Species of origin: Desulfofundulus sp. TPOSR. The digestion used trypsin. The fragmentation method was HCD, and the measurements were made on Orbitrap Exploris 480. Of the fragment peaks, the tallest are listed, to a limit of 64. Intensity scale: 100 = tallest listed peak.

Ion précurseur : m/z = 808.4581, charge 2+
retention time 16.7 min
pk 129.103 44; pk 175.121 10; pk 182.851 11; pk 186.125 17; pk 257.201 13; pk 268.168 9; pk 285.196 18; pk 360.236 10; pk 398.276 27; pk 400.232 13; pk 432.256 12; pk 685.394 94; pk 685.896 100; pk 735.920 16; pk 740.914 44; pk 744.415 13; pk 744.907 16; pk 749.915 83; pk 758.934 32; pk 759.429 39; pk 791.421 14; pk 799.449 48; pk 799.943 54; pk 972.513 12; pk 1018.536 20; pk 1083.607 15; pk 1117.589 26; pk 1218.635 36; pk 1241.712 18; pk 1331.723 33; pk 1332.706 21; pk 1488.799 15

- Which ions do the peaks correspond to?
  1018.536 = y9; 1117.589 = y10 +V; 1218.635 = y11 +T; 1331.723 = y12 +L; 744.415 = y14 2+ +GV; 186.125 = b2 +KG; 285.196 = b3 +V; 398.276 = b4 +L; 1083.607 = b10; 685.394 = b13 2+ +TGK; 749.915 = b14 2+ +E; 268.168 = b3-NH3; 740.914 = b14-H2O 2+; 257.201 = a3; 799.449 = precursor-H2O 2+; 799.943 = precursor-NH3 2+; 685.896 = b13 2+ M+1

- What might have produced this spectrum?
  KGVLTVAREETGKEV
Probability correct: 99%